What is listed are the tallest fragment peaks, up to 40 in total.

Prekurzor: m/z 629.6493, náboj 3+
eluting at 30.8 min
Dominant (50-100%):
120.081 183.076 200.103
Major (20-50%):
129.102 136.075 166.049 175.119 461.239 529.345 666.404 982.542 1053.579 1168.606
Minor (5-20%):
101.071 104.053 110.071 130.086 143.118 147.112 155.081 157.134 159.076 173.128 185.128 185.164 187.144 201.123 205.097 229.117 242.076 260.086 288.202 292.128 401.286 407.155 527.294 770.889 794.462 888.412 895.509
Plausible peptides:
1) AQFGSDLDASTQHQLLR 0.99
Calculated monoisotopic mass: 1885.9282 Da
Error: -1.1 ppm
Bond coverage: 12 of 16
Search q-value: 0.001
Observed mass: 1885.926 Da
Residues the ladder does not order: A1-Q2, G4-L7
Interpreted peaks: 101.071 imm Q | 110.071 imm H | 120.081 imm F | 159.076 AS internal | 175.119 y1 | 183.076 b2-NH3 | 200.103 b2 | 201.123 DL-CO internal | 205.097 FG internal | 229.117 DL internal | 242.076 GSD-H2O internal | 260.086 GSD internal | 288.202 y2 | 292.128 FGS internal | 401.286 y3 | 407.155 FGSD internal | 527.294 y9 2+ | 529.345 y4 | 666.404 y5 | 770.889 y14 2+ | 794.462 y6 | 895.509 y7 | 982.542 y8 | 1053.579 y9 | 1168.606 y10

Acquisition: The sample comes from Prorocentrum donghaiense. Conditions of this sample: material: cells (field phytoplankton); setting: coastal sea, dinoflagellate bloom area; extract: tryptic peptides, high-pH reversed-phase fraction. The proteins had been digested by trypsin. The fragmentation method was HCD, and the measurements were made on Q Exactive HF.